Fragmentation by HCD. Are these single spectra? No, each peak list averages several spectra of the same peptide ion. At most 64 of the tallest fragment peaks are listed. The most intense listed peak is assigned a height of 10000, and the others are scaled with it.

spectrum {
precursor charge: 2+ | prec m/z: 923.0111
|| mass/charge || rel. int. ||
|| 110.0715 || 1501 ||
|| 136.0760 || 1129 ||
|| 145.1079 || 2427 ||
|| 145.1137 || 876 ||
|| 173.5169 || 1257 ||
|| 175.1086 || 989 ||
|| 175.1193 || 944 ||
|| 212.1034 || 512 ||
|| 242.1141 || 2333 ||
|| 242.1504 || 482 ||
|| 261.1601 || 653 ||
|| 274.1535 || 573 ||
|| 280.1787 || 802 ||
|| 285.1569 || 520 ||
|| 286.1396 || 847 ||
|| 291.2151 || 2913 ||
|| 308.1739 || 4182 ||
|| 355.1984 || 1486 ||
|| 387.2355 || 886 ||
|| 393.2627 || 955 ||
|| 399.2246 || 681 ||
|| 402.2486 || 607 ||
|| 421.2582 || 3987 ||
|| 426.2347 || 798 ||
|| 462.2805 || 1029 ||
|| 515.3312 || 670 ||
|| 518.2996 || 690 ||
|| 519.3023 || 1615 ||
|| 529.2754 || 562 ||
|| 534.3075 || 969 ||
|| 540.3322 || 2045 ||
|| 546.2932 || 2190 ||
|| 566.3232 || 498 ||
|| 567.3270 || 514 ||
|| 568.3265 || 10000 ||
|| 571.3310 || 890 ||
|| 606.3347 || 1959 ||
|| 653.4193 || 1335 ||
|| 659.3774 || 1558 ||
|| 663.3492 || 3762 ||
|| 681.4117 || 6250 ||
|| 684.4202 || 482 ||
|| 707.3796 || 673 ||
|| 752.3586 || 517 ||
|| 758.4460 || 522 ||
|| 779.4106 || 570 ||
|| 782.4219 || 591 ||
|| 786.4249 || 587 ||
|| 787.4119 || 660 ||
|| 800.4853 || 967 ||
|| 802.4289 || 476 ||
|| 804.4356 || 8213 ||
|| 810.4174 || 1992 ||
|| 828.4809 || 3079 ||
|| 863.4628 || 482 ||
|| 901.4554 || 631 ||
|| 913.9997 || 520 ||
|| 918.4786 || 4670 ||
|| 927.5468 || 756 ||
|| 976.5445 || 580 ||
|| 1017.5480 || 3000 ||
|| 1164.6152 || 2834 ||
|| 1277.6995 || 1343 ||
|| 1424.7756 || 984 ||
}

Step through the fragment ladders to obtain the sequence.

Precursor neutral mass is 1844.008 Da (m/z 923.0111, charge state 2+).

y series, C-terminal end first, starting from the mass of water plus a proton (19.018):
y1 291.2151: +272.1973 = K(+144.10)
y3 462.2805: +171.0654 = maybe G + N; order not shown
y4 519.3023: +57.0218 = G
y5 606.3347: +87.0324 = S
y6 707.3796: +101.0449 = T
y7 804.4356: +97.0560 = P
y8 918.4786: +114.0430 = N
y9 1017.5480: +99.0694 = V
y10 1164.6152: +147.0672 = F
y11 1277.6995: +113.0843 = L/I
y12 1424.7756: +147.0761 = F
What is left from the last y ion to MH+: 420.24 = maybe L/I + Y, after taking off the terminal +144.10; order not shown

b series read N-terminus first; origin at a proton (1.007):
b1 308.1739: +307.1666 = Y with the terminal +144.10
b2 421.2582: +113.0843 = L/I
b3 568.3265: +147.0683 = F
b4 681.4117: +113.0852 = L/I
b5 828.4809: +147.0692 = F
b6 927.5468: +99.0659 = V

That gives [+144.1021]-YLFLFVNPTSG<171.0654>K[+144.1021]; these steps do not settle the rest. Each L may be isoleucine.

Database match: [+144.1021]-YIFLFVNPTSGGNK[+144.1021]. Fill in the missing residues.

GN weighs 171.064, for the gap of 171.0654.
Whole peptide: calculated 1844.008 Da, measured 1844.008.

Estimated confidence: high, 99%
Peak annotations: immonium Y = 136.0760, whole tag = 145.1079, int(NP) = 212.1034, int(IF) = 261.1601, a1 = 280.1787, int(PTS) = 286.1396, y1 = 291.2151, b1 = 308.1739, a2 = 393.2627, b2 = 421.2582, y3 = 462.2805, y4 = 519.3023, a3 = 540.3322, b3 = 568.3265, y5 = 606.3347, a4 = 653.4193, b4 = 681.4117, y6 = 707.3796, y7-H2O = 786.4249, y7-NH3 = 787.4119, a5 = 800.4853, y7 = 804.4356, b5 = 828.4809, y8-NH3 = 901.4554, y8 = 918.4786, b6 = 927.5468, y9 = 1017.5480, y10 = 1164.6152, y11 = 1277.6995, y12 = 1424.7756